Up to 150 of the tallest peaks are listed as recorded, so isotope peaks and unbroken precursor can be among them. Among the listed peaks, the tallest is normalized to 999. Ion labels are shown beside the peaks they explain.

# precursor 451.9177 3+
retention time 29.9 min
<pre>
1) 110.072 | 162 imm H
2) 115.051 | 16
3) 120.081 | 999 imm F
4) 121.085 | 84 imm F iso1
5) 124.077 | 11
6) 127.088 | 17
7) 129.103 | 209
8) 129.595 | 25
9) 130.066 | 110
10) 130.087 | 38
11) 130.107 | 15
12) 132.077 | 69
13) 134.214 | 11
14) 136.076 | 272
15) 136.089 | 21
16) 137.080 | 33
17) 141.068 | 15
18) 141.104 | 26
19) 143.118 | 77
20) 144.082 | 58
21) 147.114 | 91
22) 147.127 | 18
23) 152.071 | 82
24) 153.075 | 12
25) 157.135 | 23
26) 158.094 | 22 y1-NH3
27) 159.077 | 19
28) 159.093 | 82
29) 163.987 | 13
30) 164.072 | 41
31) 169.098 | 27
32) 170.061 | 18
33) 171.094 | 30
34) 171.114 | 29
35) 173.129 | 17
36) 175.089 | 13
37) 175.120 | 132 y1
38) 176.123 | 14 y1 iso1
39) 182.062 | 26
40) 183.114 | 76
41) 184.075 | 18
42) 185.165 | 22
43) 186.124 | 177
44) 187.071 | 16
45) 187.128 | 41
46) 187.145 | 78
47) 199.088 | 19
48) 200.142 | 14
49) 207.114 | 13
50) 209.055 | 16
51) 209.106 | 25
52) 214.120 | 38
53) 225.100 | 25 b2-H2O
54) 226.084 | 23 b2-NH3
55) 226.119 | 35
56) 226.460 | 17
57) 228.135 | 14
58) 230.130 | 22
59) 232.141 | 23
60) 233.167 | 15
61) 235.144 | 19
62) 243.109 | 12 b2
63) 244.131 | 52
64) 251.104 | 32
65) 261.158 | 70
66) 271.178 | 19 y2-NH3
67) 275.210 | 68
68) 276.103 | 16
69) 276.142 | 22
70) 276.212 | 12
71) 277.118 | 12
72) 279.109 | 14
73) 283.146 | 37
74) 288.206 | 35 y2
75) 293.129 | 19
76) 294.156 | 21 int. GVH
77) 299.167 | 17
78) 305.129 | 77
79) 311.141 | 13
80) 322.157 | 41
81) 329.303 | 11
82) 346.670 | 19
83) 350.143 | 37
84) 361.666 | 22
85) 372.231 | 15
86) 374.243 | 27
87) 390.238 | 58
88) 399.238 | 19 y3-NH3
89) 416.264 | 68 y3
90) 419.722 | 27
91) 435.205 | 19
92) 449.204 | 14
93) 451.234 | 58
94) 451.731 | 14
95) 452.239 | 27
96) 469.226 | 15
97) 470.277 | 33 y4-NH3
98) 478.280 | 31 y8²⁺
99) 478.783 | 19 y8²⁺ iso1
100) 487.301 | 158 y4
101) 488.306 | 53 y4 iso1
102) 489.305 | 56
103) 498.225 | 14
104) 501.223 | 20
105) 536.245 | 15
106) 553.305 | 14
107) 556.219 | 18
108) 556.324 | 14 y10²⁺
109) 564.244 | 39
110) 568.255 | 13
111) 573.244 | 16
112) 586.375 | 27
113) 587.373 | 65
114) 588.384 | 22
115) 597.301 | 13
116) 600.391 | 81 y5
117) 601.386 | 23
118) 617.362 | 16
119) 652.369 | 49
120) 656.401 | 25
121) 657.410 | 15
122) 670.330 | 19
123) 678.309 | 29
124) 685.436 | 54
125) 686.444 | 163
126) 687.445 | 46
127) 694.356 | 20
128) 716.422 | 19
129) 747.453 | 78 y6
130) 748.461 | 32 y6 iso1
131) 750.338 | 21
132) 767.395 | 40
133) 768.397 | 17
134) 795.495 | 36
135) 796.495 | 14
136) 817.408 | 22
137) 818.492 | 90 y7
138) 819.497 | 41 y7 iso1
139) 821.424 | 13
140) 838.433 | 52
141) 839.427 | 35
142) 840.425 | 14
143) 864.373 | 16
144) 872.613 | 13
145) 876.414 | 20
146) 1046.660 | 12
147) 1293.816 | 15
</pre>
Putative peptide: NQGVHAFIAQIR
Probability correct: 99%
Runners-up: none close
Mods: none
Calculated mass: 1352.7313 Da
Mass error: -0.0 ppm
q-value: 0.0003
Observed mass: 1352.731 Da
Order not shown by the fragments: N1-Q2, G3-V4

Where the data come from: The peptides come from proteins digested with trypsin. Fragmentation was done with HCD.